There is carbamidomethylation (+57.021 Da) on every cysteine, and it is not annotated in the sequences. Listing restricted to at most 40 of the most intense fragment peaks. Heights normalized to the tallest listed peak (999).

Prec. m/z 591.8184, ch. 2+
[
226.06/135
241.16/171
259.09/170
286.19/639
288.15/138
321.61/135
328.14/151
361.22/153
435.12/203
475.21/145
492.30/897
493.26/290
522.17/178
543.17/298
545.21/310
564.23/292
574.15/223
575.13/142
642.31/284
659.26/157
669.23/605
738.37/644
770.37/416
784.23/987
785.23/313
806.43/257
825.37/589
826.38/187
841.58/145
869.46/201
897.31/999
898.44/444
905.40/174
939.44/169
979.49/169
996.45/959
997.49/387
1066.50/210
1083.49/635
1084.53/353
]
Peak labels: 996.45 [y_9], 492.30 [y_4], 738.37 [y_6], 1083.49 [y_10], 825.37 [y_7], 997.49 [y_9 M+1], 1084.53 [y_10 M+1], 564.23 [a_6], 493.26 [y_4 M+1], 574.15 [b_6-H2O], 1066.50 [y_10-NH3], 435.12 [y_3], 826.38 [y_7 M+1], 979.49 [y_9-NH3], 939.44 [y_8], 475.21 [y_4-NH3], 288.15 [y_2], 226.06 [b_3-H2O]
Plausible peptides: {"VSGNSFVGFIR": "firm, 99%"}
Modifications: none
Chemical formula: C54H83N15O15
Calculated mass: 1181.6193 Da
Precursor mass error: +2.5 ppm
Explained intensity: 47%
Backbone bonds with an ion: 8 of 10
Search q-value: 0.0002
Protein's organism: Bacillus subtilis
Measured neutral mass: 1181.622 Da
Residues the ladder does not order: F6-V7, I10-R11

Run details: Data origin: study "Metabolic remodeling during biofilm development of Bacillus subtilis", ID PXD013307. The origin of the sample is Bacillus subtilis subsp. subtilis NCIB 3610 = ATCC 6051 = DSM 10. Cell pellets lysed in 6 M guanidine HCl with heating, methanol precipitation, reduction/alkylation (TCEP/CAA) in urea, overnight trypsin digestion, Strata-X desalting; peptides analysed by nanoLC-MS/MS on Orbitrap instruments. Experimental condition: strain: NCIB 3610; material: pellicle biofilm cells; time: 32 h. Protein cleavage by trypsin. Fragmentation method: HCD. Fragment m/z values are accurate only to about 0.5.